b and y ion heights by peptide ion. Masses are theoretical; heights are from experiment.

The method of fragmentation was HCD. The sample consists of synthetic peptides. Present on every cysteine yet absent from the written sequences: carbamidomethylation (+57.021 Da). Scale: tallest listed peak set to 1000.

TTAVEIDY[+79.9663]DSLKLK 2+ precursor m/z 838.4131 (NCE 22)
	147.113=140 "y1"
	203.103=110 "b2"
	260.197=180 "y2"
	274.140=430 "b3"
	373.208=480 "b4"
	388.292=170 "y3"
	502.251=570 "b5"
	588.408=190 "y5"
	615.335=270 "b6"
	652.313=180 "y10 2+"
	701.847=560 "y11 2+"
	703.435=140 "y6"
	730.362=310 "b7"
	737.365=1000 "y12 2+"
	787.889=270 "y13 2+"
	946.465=440 "y7"
	1061.491=970 "y8"
	1088.418=200 "b9"
	1174.576=880 "y9"
	1288.534=160 "b11"
	1303.618=980 "y10"
	1402.687=210 "y11"
	1473.724=140 "y12"

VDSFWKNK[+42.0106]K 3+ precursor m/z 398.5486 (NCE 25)
	147.113=30 "y1"
	215.103=40 "b2"
	317.218=40 "y2"
	373.221=70 "y5 2+"
	431.261=70 "y3"
	446.756=120 "y6 2+"
	490.272=370 "y7 2+"
	547.785=1000 "y8 2+"
	559.356=100 "y4"
	745.436=130 "y5"

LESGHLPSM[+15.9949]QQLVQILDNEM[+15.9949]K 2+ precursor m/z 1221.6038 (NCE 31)
	147.113=20 "y1"
	294.148=180 "y2"
	423.191=40 "y3"
	524.246=630 "b5"
	537.234=220 "y4"
	612.788=60 "b11 2+"
	637.330=1000 "b6"
	652.261=190 "y5"
	669.330=60 "b12 2+"
	765.345=170 "y6"
	821.415=40 "b8"
	839.435=50 "b15 2+"
	878.429=80 "y7"
	1006.487=170 "y8"
	1096.509=40 "b10"
	1105.556=60 "y9"
	1224.568=50 "b11"
	1337.652=100 "b12"
	1436.720=120 "b13"
	1474.757=40 "y12"
	1564.779=60 "b14"
	1677.863=200 "b15"
	1805.877=120 "y15"

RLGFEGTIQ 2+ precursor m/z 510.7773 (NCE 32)
	147.076=1000 "y1"
	237.645=10 "b4 2+"
	260.160=170 "y2"
	330.677=20 "b6 2+"
	381.201=40 "b7 2+"
	474.282=60 "b4"
	603.325=170 "b5"
	660.346=160 "b6"
	761.394=700 "b7"
	874.478=500 "b8"

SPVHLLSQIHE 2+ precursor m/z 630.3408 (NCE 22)
	148.060=130 "y1"
	185.092=90 "b2"
	284.160=130 "b3"
	285.119=500 "y2"
	398.203=80 "y3"
	421.219=280 "b4"
	488.764=710 "y8 2+"
	526.262=60 "y4"
	534.303=350 "b5"
	538.298=380 "y9 2+"
	556.814=1000 "b10 2+"
	586.825=150 "y10 2+"
	613.294=350 "y5"
	647.388=270 "b6"
	726.378=360 "y6"
	734.420=60 "b7"
	839.462=300 "y7"
	862.478=90 "b8"
	975.562=290 "b9"
	976.521=270 "y8"
	1075.589=50 "y9"
	1112.621=30 "b10"